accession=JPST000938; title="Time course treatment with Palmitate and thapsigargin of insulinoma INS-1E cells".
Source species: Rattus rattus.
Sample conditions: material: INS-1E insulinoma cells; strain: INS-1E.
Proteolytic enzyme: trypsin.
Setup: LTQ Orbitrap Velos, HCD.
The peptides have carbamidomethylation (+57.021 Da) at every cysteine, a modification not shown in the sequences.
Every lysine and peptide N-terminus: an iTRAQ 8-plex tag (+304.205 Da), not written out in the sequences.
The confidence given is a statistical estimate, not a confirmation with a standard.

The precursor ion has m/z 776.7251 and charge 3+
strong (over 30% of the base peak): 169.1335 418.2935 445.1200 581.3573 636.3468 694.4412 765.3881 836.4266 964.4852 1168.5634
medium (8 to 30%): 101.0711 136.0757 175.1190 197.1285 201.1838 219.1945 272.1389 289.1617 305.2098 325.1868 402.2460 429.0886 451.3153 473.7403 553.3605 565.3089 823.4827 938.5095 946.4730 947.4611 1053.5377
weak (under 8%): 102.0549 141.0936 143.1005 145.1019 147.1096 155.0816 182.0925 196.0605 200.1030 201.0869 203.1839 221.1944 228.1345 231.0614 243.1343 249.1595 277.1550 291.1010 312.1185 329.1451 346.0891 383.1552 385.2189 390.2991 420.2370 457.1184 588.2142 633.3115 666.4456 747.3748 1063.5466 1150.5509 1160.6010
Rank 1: LYLEDDDPVQAEAYINR
ID confidence: very high
PTMs: only the fixed ones; Molecular formula: C96[13C]7H158N25[15N]O35; Calculated monoisotopic mass: 2327.1588 Da; Backbone bonds with an ion: 16 of 16; Protein: COP9 signalosome complex subunit 4 (Cops4, Q68FS2); Location: 154-170; Neutral mass: 2327.153 Da
Peak annotations:
y1 175.1190
y2 289.1617
y3 402.2460
y4 565.3089
y5 636.3468
y6 765.3881
y7 836.4266
y8 964.4852
y9 1063.5466
y10 1160.6010
b1 418.2935
b2 581.3573
b3 694.4412
b4 823.4827
b5 938.5095
b6 1053.5377
b7 1168.5634
y2-NH3 272.1389
y3-NH3 385.2189
y6-H2O 747.3748
y8-H2O 946.4730
y8-NH3 947.4611
y8-H2O²⁺ 473.7403
b7-H2O 1150.5509
a1 390.2991
a2 553.3605
a3 666.4456
internal PV-CO 169.1335
internal PV 197.1285
internal QA 200.1030
internal AE 201.0869
internal VQ 228.1345
internal DD 231.0614
internal LE 243.1343
internal YL-CO 249.1595
internal YL 277.1550
internal PVQ 325.1868
internal QAE 329.1451
internal DDD 346.0891
imm. Q 101.0711
imm. E 102.0549
imm. Y 136.0757
tag ion 305.2098